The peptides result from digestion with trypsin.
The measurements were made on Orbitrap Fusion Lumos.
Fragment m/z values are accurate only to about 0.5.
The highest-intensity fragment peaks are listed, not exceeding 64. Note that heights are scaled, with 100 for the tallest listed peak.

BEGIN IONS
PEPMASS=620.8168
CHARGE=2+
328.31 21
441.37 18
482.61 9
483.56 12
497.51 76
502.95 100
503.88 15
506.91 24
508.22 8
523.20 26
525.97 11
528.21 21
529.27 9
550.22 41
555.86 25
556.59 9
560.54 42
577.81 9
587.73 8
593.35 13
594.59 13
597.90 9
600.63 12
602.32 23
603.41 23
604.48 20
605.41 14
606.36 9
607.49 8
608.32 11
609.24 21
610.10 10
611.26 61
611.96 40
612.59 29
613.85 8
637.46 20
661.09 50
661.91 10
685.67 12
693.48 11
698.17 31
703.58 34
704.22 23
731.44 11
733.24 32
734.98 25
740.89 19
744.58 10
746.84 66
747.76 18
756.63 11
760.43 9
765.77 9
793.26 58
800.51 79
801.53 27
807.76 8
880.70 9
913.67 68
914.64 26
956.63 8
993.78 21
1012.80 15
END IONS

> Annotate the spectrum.
328.31: b_3
441.37: b_4
506.91: y_8(2+)
508.22: y_4
611.96: precursor-H2O(2+)
637.46: y_5
733.24: b_6
800.51: y_6
801.53: y_6+i
880.70: b_7
913.67: y_7
914.64: y_7+i
1012.80: y_8

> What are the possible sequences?
DLVIYEM(+15.99)SVR (99%)

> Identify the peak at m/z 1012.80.
The ion y_8 accounts for m/z 1012.80: the last 8 residues (VIYEMSVR), charge 1+.

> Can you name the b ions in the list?
b3, b4, b6 and b7.